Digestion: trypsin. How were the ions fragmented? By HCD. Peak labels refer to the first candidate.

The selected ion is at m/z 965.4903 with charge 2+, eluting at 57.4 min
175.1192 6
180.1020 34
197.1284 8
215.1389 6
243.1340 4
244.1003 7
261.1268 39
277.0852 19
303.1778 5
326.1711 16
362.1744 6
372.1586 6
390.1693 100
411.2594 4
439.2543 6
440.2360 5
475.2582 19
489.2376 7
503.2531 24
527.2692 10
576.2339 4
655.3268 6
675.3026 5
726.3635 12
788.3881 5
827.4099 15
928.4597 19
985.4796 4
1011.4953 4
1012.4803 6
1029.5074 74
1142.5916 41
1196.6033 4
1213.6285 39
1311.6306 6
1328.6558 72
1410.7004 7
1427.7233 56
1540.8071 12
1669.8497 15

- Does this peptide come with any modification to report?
  Yes, modified as follows: oxidation on M2.

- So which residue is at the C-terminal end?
  Arginine, symbol R.

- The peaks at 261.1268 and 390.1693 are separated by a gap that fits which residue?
  The gap comes to 129.0425. The residue that fits is glutamate (E), residue mass 129.0426.

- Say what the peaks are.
  y1 175.1192 | y2 303.1778 | y3 440.2360 | y4 527.2692 | y5 655.3268 | y6 726.3635 | y7 827.4099 | y8 928.4597 | y9 1029.5074 | y10 1142.5916 | y11 1213.6285 | y12 1328.6558 | y13 1427.7233 | y14 1540.8071 | y15 1669.8497 | b2 261.1268 | b3 390.1693 | b4 503.2531 | b7 788.3881 | y9-H2O 1011.4953 | y9-NH3 1012.4803 | y11-NH3 1196.6033 | y12-NH3 1311.6306 | y13-NH3 1410.7004 | b2-CH4SO 197.1284 | b3-CH4SO 326.1711 | b3-H2O 372.1586 | b4-CH4SO 439.2543 | a3 362.1744 | a4 475.2582 | int IT 215.1389 | int EI 243.1340 | int M[+15.9949]E 277.0852 | int M[+15.9949]EIV 489.2376

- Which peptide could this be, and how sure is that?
  IM[+15.9949]EIVDAITTTAQSHQR [99%]

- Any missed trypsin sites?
  None.

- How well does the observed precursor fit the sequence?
  The theoretical m/z is 965.4886, which gives an error of +1.8 ppm.

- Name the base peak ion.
  That peak, m/z 390.1693, is b3: the first 3 residues (IME), charge 1+.